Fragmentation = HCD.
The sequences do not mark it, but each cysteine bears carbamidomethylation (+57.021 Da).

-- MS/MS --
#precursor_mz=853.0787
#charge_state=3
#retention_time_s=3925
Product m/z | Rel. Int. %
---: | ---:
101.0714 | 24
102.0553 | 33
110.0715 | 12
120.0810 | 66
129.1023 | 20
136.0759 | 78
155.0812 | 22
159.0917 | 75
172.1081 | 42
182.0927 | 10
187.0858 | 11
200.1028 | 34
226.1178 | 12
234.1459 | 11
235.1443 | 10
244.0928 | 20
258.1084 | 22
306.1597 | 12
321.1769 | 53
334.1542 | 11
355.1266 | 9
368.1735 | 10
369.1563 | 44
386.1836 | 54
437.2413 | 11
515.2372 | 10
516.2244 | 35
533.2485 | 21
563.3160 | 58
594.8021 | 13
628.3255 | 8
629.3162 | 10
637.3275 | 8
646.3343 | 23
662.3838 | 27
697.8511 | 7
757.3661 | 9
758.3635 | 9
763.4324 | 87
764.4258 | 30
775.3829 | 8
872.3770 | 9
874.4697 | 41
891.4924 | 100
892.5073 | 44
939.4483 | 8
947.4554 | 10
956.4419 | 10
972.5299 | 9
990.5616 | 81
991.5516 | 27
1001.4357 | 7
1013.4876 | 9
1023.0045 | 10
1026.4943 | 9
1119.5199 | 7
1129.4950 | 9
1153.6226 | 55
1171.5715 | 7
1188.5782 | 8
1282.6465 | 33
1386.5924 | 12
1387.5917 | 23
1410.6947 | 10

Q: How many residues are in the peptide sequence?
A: Length: 22 residues.

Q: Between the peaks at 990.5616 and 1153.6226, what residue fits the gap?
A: gap=163.0610; residue=tyrosine (Y); residue mass=163.0633

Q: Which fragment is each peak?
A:
101.0714: a1
102.0553: imm. E
120.0810: imm. F
136.0759: imm. Y
159.0917: imm. W
172.1081: a2
182.0927: b2-18
200.1028: b2
244.0928: int EN
258.1084: int EQ
306.1597: int WF-28
334.1542: int WF
368.1735: b3-18
369.1563: b3-17
386.1836: b3
437.2413: y9-18(2+)
515.2372: b4-18
516.2244: b4-17
533.2485: b4
563.3160: y6
628.3255: b5-18
629.3162: b5-17
646.3343: b5
662.3838: y7
757.3661: b6-18
758.3635: b6-17
763.4324: y8
775.3829: b6
874.4697: y9-17
891.4924: y9
947.4554: y17-18(2+)
956.4419: y17(2+)
990.5616: y10
1001.4357: b8-17
1129.4950: b9-18
1153.6226: y11
1282.6465: y12
1386.5924: b11-18
1387.5917: b11-17

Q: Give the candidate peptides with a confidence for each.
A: QAWFIENEEQEYVQTVKSSKGG
Certainty: 99%
Alternative assignments: -